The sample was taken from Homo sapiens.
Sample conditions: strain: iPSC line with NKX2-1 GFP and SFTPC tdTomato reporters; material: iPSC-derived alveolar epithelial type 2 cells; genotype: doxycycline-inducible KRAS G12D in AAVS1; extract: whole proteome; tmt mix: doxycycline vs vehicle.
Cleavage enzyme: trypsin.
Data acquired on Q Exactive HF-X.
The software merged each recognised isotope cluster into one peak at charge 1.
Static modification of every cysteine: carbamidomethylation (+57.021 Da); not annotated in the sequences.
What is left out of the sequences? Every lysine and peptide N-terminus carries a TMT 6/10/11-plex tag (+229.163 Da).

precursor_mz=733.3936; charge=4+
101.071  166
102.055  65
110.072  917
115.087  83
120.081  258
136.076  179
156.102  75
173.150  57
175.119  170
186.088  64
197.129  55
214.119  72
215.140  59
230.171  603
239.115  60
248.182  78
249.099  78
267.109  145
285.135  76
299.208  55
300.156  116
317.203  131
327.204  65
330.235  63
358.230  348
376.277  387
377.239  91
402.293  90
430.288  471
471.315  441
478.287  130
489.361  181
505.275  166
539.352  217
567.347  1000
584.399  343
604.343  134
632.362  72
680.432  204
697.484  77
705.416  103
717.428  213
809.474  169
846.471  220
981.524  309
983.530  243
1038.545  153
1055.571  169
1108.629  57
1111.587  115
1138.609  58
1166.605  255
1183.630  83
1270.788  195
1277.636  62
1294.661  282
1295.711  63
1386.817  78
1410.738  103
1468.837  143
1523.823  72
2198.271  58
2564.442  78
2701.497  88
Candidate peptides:
1. SIHLEGDGQQLLDALQHELVTTQR, 99%
PTMs: only the fixed ones; Molecular formula: C123[13C]4H209N36[15N]O42; Error: -0.3 ppm; Backbone bonds with an ion: 19 of 23; Precursor neutral mass: 2929.545 Da; Stretches of unproven order: G6-D7, A14-L15, T21-Q23
Peak labels: 175.12 is y1, 505.28 is y4, 604.34 is y5, 717.43 is y6, 846.47 is y7, 983.53 is y8, 1111.59 is y9, 1295.71 is y11, 1410.74 is y12, 1523.82 is y13, 317.20 is b1, 430.29 is b2, 567.35 is b3, 680.43 is b4, 809.47 is b5, 981.52 is b7, 1038.55 is b8, 1166.61 is b9, 1294.66 is b10, 1277.64 is b10-NH3, 402.29 is a2, 539.35 is a3, 1138.61 is a9, 186.09 is internal-GQ, 239.12 is internal-HE-CO, 249.10 is internal-HE-H2O, 267.11 is internal-HE, 300.16 is internal-LEG, 101.07 is Imm-Q, 102.06 is Imm-E, 110.07 is Imm-H, 230.17 is tag ion